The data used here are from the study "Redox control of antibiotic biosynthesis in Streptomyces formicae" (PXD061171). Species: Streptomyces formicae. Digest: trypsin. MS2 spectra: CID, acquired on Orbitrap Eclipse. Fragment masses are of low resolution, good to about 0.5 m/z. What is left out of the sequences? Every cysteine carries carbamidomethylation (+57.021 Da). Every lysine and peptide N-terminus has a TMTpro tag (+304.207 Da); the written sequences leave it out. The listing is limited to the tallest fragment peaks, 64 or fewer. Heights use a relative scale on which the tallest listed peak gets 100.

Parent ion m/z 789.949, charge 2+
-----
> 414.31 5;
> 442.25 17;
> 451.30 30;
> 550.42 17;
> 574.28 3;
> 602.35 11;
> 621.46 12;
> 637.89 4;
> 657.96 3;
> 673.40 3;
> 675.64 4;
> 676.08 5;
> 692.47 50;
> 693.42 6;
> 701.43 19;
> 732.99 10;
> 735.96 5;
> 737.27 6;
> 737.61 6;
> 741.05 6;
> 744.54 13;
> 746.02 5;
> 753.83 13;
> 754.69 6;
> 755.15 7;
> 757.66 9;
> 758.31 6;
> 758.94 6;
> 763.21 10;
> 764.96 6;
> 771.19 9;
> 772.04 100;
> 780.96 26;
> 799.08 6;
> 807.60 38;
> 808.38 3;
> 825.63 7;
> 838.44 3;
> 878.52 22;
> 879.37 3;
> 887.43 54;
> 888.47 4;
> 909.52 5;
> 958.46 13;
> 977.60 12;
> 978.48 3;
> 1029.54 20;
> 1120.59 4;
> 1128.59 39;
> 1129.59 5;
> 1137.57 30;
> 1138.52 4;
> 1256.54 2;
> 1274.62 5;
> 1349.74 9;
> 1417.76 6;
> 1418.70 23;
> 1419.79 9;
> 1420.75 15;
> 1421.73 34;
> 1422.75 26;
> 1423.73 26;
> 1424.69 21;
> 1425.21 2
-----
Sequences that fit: {"HCVADAAVK": 0.99}
Modified residues: only the fixed ones | Backbone bonds with an ion: 8 of 8 | Neutral mass: 1577.883 Da | Order taken from the database: none
Ion assignments: [(451.30, "y1"), (550.42, "y2"), (621.46, "y3"), (692.47, "y4"), (807.60, "y5"), (878.52, "y6"), (977.60, "y7"), (1137.57, "y8"), (442.25, "b1"), (602.35, "b2"), (701.43, "b3"), (887.43, "b5"), (958.46, "b6"), (1029.54, "b7"), (1128.59, "b8"), (1120.59, "y8-NH3"), (414.31, "a1"), (574.28, "a2"), (673.40, "a3"), (780.96, "p-H2O^2"), (693.42, "y4 iso1"), (879.37, "y6 iso1"), (888.47, "b5 iso1"), (978.48, "y7 iso1"), (1129.59, "b8 iso1"), (1138.52, "y8 iso1")]